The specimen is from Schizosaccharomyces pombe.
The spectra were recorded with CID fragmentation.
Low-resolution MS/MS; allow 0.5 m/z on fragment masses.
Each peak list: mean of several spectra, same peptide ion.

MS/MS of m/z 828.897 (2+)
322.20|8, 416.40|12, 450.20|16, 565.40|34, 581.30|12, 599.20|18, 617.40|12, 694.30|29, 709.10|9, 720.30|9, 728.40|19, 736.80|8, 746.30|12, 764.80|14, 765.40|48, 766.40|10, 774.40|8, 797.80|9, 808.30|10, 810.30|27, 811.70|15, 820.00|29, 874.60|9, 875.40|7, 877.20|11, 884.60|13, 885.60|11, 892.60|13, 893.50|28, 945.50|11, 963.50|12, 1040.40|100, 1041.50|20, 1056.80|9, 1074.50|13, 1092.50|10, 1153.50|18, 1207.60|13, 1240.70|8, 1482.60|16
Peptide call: SLDTSIFQAEDQFR (prob. 99%)
Modifications: none | Calculated mass: 1655.7791 Da | Share of listed intensity explained: 71% | Bond coverage: 10 of 13 | Source protein: DNA mismatch repair protein msh6 (msh6, O74502)
Fragment ions: y8 1040.40; y6 765.40; y4 565.40; parent-H2O++ 820.00; y5 694.30; y7 893.50; y8 iso1 1041.50; b6-H2O 599.20; y9 1153.50; y3 450.20; b13 1482.60; b10-H2O 1074.50; b8 892.60; b11 1207.60; b9 963.50; b7-H2O 746.30; b6 617.40; b9-H2O 945.50; b10 1092.50; y6 iso1 766.40; b8-H2O 874.60; y2 322.20; y10 1240.70